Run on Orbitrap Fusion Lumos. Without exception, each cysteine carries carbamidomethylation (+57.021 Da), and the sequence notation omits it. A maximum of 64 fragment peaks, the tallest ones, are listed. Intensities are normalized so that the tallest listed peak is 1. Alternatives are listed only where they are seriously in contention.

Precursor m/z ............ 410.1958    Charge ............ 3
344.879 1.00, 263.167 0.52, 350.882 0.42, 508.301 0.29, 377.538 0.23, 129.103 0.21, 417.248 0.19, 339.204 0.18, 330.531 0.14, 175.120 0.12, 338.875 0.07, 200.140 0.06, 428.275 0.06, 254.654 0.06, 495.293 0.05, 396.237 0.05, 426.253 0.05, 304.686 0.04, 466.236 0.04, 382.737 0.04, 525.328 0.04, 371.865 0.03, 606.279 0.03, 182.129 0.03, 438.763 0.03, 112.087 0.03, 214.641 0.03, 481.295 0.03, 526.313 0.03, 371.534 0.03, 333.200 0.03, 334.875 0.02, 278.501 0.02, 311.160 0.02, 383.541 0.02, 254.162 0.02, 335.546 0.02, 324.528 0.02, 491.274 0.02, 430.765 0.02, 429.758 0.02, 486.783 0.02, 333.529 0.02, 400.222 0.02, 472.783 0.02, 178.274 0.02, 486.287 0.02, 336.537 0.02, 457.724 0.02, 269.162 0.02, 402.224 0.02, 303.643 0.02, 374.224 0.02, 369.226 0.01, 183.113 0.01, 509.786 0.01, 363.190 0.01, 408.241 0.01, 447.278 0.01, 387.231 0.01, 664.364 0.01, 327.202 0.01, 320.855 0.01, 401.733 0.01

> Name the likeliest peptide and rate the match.
AKS[+79.9663]RT[+79.9663]PPRR (99%)

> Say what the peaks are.
| m/z | ion |
|---|---|
| 263.167 | y4++ |
| 508.301 | y4-NH3 |
| 377.538 | prec-H3PO4+++ |
| 175.120 | y1 |
| 200.140 | b2 |
| 428.275 | y3 |
| 254.654 | y4-NH3++ |
| 304.686 | y5-H3PO4++ |
| 466.236 | y7-H3PO4++ |
| 382.737 | y6-H3PO4++ |
| 525.328 | y4 |
| 606.279 | b5-H3PO4 |
| 182.129 | b2-H2O |
| 112.087 | imm. R-NH3 |
| 214.641 | y3++ |
| 269.162 | b3-H3PO4 |
| 303.643 | b5-H3PO4++ |
| 183.113 | b2-NH3 |

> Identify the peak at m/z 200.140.
The ion b2 gives the peak at m/z 200.140; it corresponds to the first 2 residues (AK), charge 1+.

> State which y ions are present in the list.
y1, y3 and y4.

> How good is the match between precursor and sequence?
Calculation gives m/z 410.1952, hence an error of +1.4 ppm.

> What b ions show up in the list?
b2.